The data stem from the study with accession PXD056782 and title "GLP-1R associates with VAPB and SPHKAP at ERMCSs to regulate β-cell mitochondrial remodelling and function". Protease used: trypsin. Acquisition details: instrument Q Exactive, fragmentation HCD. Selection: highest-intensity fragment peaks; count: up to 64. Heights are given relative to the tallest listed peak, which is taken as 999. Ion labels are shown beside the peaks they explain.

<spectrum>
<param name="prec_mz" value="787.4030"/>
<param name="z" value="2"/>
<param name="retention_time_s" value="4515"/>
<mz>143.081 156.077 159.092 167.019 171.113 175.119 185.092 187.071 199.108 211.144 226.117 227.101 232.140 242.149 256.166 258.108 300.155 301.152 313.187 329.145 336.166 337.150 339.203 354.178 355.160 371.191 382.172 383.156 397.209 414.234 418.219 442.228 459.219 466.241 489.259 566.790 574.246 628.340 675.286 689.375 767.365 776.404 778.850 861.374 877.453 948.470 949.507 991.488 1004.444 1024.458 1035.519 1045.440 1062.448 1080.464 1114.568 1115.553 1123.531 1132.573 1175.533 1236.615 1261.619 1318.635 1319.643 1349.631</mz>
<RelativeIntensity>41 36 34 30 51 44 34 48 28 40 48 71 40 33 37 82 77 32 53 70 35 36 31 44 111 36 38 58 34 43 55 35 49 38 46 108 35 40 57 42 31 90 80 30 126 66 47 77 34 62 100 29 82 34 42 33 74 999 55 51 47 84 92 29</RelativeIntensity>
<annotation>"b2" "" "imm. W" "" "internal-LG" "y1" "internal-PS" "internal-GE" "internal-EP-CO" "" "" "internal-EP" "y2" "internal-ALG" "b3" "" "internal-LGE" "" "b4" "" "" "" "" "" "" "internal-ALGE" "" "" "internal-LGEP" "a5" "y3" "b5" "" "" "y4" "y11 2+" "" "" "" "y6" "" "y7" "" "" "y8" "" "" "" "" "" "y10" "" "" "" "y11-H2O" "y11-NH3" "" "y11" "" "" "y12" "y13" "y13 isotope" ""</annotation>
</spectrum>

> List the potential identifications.
AALGEPSATSSLAWGR
Reliability: very strong
Other candidates: -